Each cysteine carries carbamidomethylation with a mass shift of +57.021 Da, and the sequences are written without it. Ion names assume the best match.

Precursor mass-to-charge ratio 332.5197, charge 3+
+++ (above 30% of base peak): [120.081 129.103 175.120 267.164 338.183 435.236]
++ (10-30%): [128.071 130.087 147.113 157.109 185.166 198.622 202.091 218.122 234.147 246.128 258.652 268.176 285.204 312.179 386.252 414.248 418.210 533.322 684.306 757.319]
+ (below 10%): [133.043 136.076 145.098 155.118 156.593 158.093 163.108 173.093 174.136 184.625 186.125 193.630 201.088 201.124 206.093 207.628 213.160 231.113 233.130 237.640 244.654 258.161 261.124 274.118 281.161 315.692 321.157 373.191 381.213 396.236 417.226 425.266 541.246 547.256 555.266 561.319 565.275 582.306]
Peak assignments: {"175.120": "y1 +R", "338.183": "y2 +Y", "435.236": "y3 +P", "218.122": "y3²⁺", "582.306": "y4 +F", "285.204": "b2 +RK", "414.248": "b3 +E", "207.628": "b3²⁺", "561.319": "b4 +F", "281.161": "b4²⁺", "157.109": "y1-H2O", "158.093": "y1-NH3", "321.157": "y2-NH3", "417.226": "y3-H2O", "418.210": "y3-NH3", "565.275": "y4-NH3", "268.176": "b2-NH3", "396.236": "b3-H2O", "198.622": "b3-H2O²⁺", "386.252": "a3", "533.322": "a4", "233.130": "int(PY-CO)", "261.124": "int(PY)", "120.081": "immonium F", "136.076": "immonium Y"}
Leading candidate: RKEFPYR [0.99]
Formula: C46H70N14O11
Theoretical neutral mass: 994.5348 Da
Precursor mass error: +2.4 ppm
Backbone bonds with an ion: 5 of 6
Protein: Complement C5 (C5, P01031)
Species: Homo sapiens
Precursor neutral mass: 994.537 Da
Order not fixed by the main ion series: R1-K2

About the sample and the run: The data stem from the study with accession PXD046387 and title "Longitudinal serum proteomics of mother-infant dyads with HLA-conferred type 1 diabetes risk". The sample comes from Homo sapiens. Recorded for this sample: material: serum; clinical group: HLA-conferred type 1 diabetes risk; time: time of delivery. Protein cleavage by trypsin. MS2 spectra: HCD, acquired on Q Exactive HF.